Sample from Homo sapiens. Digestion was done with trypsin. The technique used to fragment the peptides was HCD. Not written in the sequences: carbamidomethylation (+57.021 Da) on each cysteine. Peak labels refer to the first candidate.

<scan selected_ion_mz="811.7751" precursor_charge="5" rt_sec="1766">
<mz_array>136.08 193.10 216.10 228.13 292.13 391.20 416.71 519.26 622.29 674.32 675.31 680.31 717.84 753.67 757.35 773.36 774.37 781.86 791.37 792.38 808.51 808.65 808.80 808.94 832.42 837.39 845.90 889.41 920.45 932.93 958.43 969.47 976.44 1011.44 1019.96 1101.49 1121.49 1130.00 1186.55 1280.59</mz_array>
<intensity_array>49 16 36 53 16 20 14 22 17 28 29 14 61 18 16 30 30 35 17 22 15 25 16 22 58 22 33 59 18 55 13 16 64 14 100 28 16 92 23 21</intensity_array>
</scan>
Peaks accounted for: y7 832.42 | y7++ 416.71 | y8 969.47 | y11++ 674.32 | y12++ 717.84 | y13++ 781.86 | y14++ 845.90 | y15++ 889.41 | y16++ 932.93 | y16+++ 622.29 | y17++ 976.44 | y18++ 1019.96 | y18+++ 680.31 | y19++ 1101.49 | y20++ 1130.00 | y20+++ 753.67 | y21++ 1186.55 | y21+++ 791.37 | y23++ 1280.59 | b2 228.13 | b3 391.20 | b4 519.26 | b7 792.38 | b8 920.45 | y13-NH3++ 773.36 | y14-NH3++ 837.39 | y18-NH3++ 1011.44 | y20-NH3++ 1121.49 | b6-H2O 675.31 | b7-H2O 774.37 | internal QS 216.10 | internal YQ 292.13 | Y immonium 136.08
Best hit: LNYQSSVQGSSQSQSTLGYSSSSQQSSQYHPSHQAHR at M+1 (90%)
Matched intensity: 90%
Cleavages seen: 19 of 36
Protein match: Cyclin-dependent kinase 19 (CDK19, Q9BWU1)
Organism: Homo sapiens
Observed mass: 4053.839 Da (M+1 peak)
Residues whose order the peaks leave open: L1-N2, S5-V7, G9-Q14, S15-T16, S27-Y29, P31-R37